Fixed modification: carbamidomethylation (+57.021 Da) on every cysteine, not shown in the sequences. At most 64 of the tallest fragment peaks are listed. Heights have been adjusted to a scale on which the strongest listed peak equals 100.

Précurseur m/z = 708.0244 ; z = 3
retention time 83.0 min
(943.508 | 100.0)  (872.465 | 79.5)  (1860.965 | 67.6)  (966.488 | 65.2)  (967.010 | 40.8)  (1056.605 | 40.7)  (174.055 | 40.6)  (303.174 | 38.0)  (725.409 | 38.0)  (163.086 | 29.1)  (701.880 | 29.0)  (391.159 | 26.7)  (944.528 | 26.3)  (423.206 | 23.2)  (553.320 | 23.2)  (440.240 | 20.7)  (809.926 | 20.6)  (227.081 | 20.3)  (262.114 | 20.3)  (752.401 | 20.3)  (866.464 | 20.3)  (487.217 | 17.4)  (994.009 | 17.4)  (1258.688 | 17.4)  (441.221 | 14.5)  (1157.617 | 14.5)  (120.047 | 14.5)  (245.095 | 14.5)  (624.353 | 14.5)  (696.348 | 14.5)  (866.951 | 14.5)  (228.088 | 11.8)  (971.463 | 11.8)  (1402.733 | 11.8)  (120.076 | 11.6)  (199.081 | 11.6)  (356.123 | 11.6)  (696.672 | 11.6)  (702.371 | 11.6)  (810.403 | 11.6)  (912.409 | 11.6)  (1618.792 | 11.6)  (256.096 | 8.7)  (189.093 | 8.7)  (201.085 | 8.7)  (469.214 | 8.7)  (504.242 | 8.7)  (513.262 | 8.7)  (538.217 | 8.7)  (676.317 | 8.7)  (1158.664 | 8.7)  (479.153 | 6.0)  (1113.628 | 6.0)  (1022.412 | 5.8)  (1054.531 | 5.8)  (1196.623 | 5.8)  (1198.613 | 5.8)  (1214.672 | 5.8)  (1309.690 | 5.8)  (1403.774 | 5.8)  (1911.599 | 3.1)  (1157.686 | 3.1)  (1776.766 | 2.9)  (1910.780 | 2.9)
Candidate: W[Trp->Kynurenin]AELDTGSTTIAFTALHQR
Confidence: 90%
Other possibilities: none
Mods: oxidation to kynurenine on W1
Precursor error: +1.1 ppm
Matched intensity: 60%
Bond coverage: 15 of 18
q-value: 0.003
Precursor neutral mass: 2121.051 Da
Order not shown by the fragments: G7-S8, Q18-R19
Peaks accounted for:
mz,ion
163.09,a1
201.09,internal AE
262.11,b2
303.17,y2
391.16,b3
423.21,y3-NH3
440.24,y3
504.24,b4
553.32,y4
624.35,y5
701.88,y13++
725.41,y6
752.40,y14++
809.93,y15++
866.46,y16++
872.47,y7
943.51,y8
966.49,y18++
1056.61,y9
1258.69,y11
1402.73,y13
1618.79,y15
1860.97,y17

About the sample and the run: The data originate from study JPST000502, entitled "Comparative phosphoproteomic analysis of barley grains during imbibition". Sample conditions: organism: Hordeum vulgare; strain: Golden Promise; material: embryo; extract: phosphopeptide enrichment (HAMMOC, titania). Digestion was done with trypsin. Which instrument? TripleTOF 5600.